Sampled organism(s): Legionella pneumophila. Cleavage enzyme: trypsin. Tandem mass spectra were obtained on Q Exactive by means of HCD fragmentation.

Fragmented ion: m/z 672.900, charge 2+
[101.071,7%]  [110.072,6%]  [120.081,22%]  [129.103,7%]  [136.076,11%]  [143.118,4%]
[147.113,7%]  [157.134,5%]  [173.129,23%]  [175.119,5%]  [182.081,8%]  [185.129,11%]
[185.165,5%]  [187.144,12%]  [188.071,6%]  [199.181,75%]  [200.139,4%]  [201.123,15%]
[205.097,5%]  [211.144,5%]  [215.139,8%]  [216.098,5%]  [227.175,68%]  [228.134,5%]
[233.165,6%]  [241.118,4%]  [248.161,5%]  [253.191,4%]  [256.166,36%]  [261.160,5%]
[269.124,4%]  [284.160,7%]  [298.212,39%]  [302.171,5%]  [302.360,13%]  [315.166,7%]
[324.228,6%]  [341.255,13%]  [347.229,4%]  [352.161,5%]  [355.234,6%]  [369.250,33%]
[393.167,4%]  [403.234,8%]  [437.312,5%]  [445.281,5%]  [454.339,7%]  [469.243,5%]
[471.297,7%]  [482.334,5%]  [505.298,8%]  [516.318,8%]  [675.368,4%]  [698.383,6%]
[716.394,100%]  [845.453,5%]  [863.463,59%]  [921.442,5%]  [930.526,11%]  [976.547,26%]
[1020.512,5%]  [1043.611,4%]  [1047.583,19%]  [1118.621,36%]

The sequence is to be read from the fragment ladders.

The 2+ precursor at m/z 672.900 corresponds to a neutral mass of 1343.785 Da.

y ladder from the C-terminus, baseline water + proton = 19.018:
y1 147.113: +128.095 = K
y2 248.161: +101.048 = T
y3 347.229: +99.068 = V
y5 505.298: +158.069 = maybe A + S, or G + T; order not shown
y7 716.394: +211.096 = maybe N + P; order not shown
y8 863.463: +147.069 = F
y9 976.547: +113.084 = L/I
y10 1047.583: +71.036 = A
y11 1118.621: +71.038 = A
Subtract the last y ion from the whole peptide (MH+): 226.17 = maybe L/I + L/I

b series | from N-terminus | start H+ (1.007):
b2 227.175: +226.168 = maybe L/I + L/I
b3 298.212: +71.037 = A
b4 369.250: +71.038 = A
b5 482.334: +113.084 = L/I

Combined: [gap 226.168]AALF[gap 211.096][gap 158.069]VTK. These steps give only the mass of each gap. Any L could be I.

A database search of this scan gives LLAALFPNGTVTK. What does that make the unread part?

226.168 = LL (calculated 226.168)
211.096 = PN (calculated 211.096)
158.069 = GT (calculated 158.069)
Peptide mass: 1343.781 Da (calculated).

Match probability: 0.99
Interpreted peaks: 120.081 immonium F | 129.103 y1-H2O | 147.113 y1 | 157.134 int(LA-CO) | 173.129 int(TV-CO) | 185.129 int(LA) | 199.181 a2 | 201.123 int(TV) | 227.175 b2 | 233.165 int(LF-CO) | 248.161 y2 | 256.166 int(LAA) | 261.160 int(LF) | 269.124 int(PNG) | 284.160 int(TVT-H2O) | 298.212 b3 | 302.171 int(TVT) | 341.255 a4 | 347.229 y3 | 369.250 b4 | 403.234 int(AALF) | 454.339 a5 | 469.243 int(PNGTV) | 482.334 b5 | 505.298 y5 | 698.383 y7-H2O | 716.394 y7 | 845.453 y8-H2O | 863.463 y8 | 976.547 y9 | 1047.583 y10 | 1118.621 y11